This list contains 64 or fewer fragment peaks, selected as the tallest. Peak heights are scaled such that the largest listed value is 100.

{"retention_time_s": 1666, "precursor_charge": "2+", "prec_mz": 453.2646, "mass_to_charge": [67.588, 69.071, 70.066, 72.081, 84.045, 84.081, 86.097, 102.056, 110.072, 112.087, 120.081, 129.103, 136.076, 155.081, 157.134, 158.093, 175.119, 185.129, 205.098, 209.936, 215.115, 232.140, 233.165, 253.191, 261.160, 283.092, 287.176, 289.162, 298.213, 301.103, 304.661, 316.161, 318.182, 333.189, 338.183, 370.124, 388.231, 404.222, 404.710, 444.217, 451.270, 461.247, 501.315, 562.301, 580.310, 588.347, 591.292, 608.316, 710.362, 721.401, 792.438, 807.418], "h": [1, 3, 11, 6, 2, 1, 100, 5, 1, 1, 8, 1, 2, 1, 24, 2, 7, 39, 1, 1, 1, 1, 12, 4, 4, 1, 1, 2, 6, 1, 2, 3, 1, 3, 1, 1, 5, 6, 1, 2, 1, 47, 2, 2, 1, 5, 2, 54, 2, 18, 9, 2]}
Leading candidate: IAIFGATGR
P(correct): 99%
Formula: C41H68N12O11
Error: +1.8 ppm
Intensity explained: 84%
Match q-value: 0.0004
Neutral mass: 904.515 Da
Peak identities: y1 at 175.119, y2 at 232.140, y3 at 333.189, y4 at 404.222, y5 at 461.247, y6 at 608.316, y6^2 at 304.661, y7 at 721.401, y8 at 792.438, b2 at 185.129, b3 at 298.213, y1-17 at 158.093, y2-17 at 215.115, y3-17 at 316.161, y5-17 at 444.217, y6-17 at 591.292, a2 at 157.134, internal FG at 205.098, internal IF-28 at 233.165, internal IF at 261.160, internal IFG at 318.182, Imm-L/I at 86.097, Imm-R-17 at 112.087, Imm-F at 120.081

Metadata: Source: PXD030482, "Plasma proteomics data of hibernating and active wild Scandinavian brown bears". The sample originates from Ursus arctos arctos. Plasma proteomics of wild subadult Scandinavian brown bears sampled during hibernation (winter) and in the active state (summer). Paired winter and summer samples from the same bears allow identification of proteins linked to hibernation physiology. Sample details: material: blood plasma (EDTA); extract: 50K MWCO filter permeate. Proteins were cut into peptides with trypsin. Mass spectrometer Q Exactive HF, fragmentation HCD.